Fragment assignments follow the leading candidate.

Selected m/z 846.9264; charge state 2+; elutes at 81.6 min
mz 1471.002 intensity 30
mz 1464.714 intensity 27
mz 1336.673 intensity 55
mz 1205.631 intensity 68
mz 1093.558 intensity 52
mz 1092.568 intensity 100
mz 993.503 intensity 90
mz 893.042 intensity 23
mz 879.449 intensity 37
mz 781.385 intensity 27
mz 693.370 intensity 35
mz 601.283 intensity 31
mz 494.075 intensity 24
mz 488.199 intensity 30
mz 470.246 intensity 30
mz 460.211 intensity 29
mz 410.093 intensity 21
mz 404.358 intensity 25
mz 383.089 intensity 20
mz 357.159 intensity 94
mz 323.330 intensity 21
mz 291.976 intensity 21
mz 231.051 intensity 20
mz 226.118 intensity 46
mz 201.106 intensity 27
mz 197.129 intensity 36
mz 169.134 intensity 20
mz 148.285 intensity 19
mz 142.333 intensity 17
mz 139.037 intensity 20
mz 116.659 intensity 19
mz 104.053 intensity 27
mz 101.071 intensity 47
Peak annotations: 693.370 = y(5), 879.449 = y(6), 993.503 = y(7), 1092.568 = y(8), 1205.631 = y(9), 1336.673 = y(10), 357.159 = b(3), 488.199 = b(4), 601.283 = b(5), 201.106 = a(2), 226.118 = int(PQ), 470.246 = int(PQMI), 101.071 = imm(Q), 104.053 = imm(M)
Match: MPQMIVNWQQQQR(+6), very strong
PTMs: a heavy SILAC label on R13
Molecular formula: C66[13C]6H115N23O20S2
Matched intensity: 60%
Backbone bonds with an ion: 6 of 12
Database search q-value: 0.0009
Protein: Large ribosomal subunit protein mL64 (GADD45GIP1, Q8TAE8)
Protein positions: 128-140
Organism: Homo sapiens
Stretches of unproven order: M1-Q3, Q9-R13

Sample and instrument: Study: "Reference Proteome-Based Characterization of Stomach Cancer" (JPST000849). Material from Homo sapiens was analysed. Recorded for this sample: strain: SNU-1; material: cells; health: stomach cancer; fraction: fraction 7. Peptides were generated by digestion with trypsin. The peptide ions were fragmented by HCD; the mass spectrometer was Q Exactive.